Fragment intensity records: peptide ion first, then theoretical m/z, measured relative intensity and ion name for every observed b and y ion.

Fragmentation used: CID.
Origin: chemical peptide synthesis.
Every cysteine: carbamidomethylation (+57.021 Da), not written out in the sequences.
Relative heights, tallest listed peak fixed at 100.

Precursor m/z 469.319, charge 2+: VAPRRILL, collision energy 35
  403.772/100 b7 2+
  384.266/82 y6 2+
  290.688/47 b5 2+
  347.230/27 b6 2+
  171.113/23 b2
  245.186/18 y2
  419.785/16 y7 2+
  514.371/14 y4
  424.267/11 b4
  806.536/9 b7
  580.368/7 b5
  693.452/5 b6
  767.525/5 y6
  212.637/1 b4 2+
  335.740/1 y5 2+
  358.270/1 y3

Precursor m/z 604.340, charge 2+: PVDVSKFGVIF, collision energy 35
  521.800/100 b10 2+
  1011.551/76 y9
  929.509/64 b9
  797.456/46 y7
  312.155/30 b3
  411.224/30 b4
  279.170/25 y2
  896.524/21 y8
  1042.593/21 b10
  465.258/20 b9 2+
  498.256/20 b5
  710.424/15 y6
  197.128/14 b2
  582.329/14 y5
  626.351/9 b6
  1110.619/6 y10
  773.419/5 b7
  399.231/4 y7 2+
  830.441/3 b8
  435.260/2 y4
  448.766/2 y8 2+
  555.813/2 y10 2+
  378.239/1 y3

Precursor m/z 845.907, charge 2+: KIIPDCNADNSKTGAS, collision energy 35
  1336.543/100 y13
  793.386/47 b15 2+
  725.317/30 y14 2+
  355.270/29 b3
  729.356/28 b13 2+
  1027.488/26 b9
  1124.464/24 y11
  668.775/23 y13 2+
  664.326/21 y7
  567.350/17 b5
  779.353/13 y8
  1228.563/13 b11
  1141.531/12 b10
  1356.658/11 b12
  757.867/9 b14 2+
  781.859/8 y15 2+
  727.381/7 b6
  912.461/7 b8
  1449.627/7 y14
  678.832/5 b12 2+
  550.283/4 y6
  1239.491/4 y12
  335.156/3 y4
  463.251/3 y5
  964.433/3 y10
  614.785/2 b11 2+
  620.249/2 y12 2+
  1562.712/2 y15

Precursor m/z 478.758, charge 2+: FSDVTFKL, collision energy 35
  722.408/100 y6
  508.313/68 y4
  235.108/36 b2
  809.440/28 y7
  825.414/27 b7
  407.265/26 y3
  350.135/25 b3
  449.203/25 b4
  697.319/24 b6
  607.381/23 y5
  413.211/16 b7 2+
  260.197/15 y2
  550.251/9 b5
  405.224/2 y7 2+
  361.708/1 y6 2+

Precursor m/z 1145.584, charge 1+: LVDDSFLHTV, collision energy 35
  1028.505/100 b9
  927.457/96 b8
  703.377/13 y6
  790.398/11 b7
  818.404/11 y7
  933.431/9 y8
  356.193/8 y3
  469.277/4 y4
  677.314/4 b6
  443.214/3 b4
  616.345/3 y5
  1032.500/1 y9

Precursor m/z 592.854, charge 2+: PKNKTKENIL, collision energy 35
  527.306/100 b9 2+
  959.552/18 y8
  226.155/11 b2
  470.764/9 b8 2+
  717.414/8 y6
  697.436/6 b6
  845.509/6 y7
  468.293/5 b4
  480.280/4 y8 2+
  616.366/4 y5
  826.478/4 b7
  340.198/3 b3
  544.327/3 y9 2+
  940.521/3 b8
  488.271/2 y4
  569.341/2 b5

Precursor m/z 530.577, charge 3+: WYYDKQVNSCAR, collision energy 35
  620.791/100 y10 2+
  607.262/26 y5
  702.322/18 y11 2+
  350.150/17 b2
  493.219/16 y4
  513.213/14 b3
  539.259/14 y9 2+
  492.235/7 b7 2+
  481.745/6 y8 2+
  406.187/5 y3
  706.330/5 y6
  304.134/3 y5 2+
  834.389/3 y7
  246.156/2 y2
  353.669/2 y6 2+
  417.698/2 y7 2+
  756.335/2 b5
  884.394/2 b6
  549.256/1 b8 2+
  592.772/1 b9 2+
  628.240/1 b4

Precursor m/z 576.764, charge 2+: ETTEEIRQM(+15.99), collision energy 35
  450.213/100 y3
  563.297/42 y4
  692.340/29 y5
  461.188/13 b4
  294.112/10 y2
  703.314/9 b6
  859.416/9 b7
  922.430/9 y7
  821.382/8 y6
  231.098/5 b2
  987.474/5 b8
  590.230/4 b5
  512.242/2 y8 2+
  411.195/1 y6 2+

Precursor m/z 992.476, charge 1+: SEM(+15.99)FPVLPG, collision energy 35
  820.391/100 b7
  707.307/8 b6
  482.297/5 y5
  917.444/3 b8
  511.186/2 b4
  629.366/1 y6
  776.401/1 y7